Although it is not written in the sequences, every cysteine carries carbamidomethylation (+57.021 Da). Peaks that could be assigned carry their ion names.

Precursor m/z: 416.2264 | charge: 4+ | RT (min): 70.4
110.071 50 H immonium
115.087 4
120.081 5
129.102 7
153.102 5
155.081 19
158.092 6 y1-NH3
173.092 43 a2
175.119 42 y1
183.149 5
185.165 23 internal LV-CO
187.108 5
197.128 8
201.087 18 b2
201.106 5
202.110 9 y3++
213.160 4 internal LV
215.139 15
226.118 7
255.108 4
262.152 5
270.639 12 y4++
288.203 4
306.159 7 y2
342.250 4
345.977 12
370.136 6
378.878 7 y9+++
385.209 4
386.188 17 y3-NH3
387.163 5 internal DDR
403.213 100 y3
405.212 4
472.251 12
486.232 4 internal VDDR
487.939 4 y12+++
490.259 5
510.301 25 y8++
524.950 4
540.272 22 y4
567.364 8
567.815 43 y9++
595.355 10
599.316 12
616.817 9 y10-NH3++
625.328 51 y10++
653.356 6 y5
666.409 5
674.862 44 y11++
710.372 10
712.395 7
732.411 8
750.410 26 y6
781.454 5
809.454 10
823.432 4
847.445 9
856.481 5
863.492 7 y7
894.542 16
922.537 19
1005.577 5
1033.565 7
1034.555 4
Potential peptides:
1. AELVDDRIPLHPMR [0.99]
Modified residues: none; Chemical formula: C72H120N22O21S; Monoisotopic mass: 1660.8719 Da; Residues the ladder does not order: A1-E2

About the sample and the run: Origin (species): Mycobacterium tuberculosis H37Rv. Digestion: trypsin. MS used: Orbitrap Eclipse.